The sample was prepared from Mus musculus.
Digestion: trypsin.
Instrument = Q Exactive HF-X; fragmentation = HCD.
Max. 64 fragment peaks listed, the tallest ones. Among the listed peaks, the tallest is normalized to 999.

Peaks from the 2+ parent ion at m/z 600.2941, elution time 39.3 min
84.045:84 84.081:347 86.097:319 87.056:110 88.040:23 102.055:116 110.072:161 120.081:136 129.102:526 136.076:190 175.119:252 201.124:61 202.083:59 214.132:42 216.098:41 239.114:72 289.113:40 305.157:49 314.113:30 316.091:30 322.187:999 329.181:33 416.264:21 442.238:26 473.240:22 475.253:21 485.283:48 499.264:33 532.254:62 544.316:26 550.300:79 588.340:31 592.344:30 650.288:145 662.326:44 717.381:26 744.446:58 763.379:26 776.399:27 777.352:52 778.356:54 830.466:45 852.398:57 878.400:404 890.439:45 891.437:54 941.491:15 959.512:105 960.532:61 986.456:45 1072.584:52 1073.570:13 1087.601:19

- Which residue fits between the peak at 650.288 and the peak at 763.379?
  Gap of 113.091 observed, consistent with residue mass 113.084 for leucine or isoleucine (L/I).

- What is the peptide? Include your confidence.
  1. GRGTYDLDFR (0.98)

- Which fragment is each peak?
  immonium L/I (86.097) | immonium D (88.040) | immonium F (120.081) | immonium Y (136.076) | y_1 (175.119) | b_2 (214.132) | y_2-NH3 (305.157) | y_2 (322.187) | y_4 (550.300) | b_6 (650.288) | b_7 (763.379) | b_8 (878.400) | y_8 (986.456)
Likely interfering peptide: KLELELEQAK, charge 2, m/z 600.85; its peaks: y_4 (475.253) | y_5 (588.340) | y_6 (717.381) | y_7 (830.466) | y_9 (1072.584)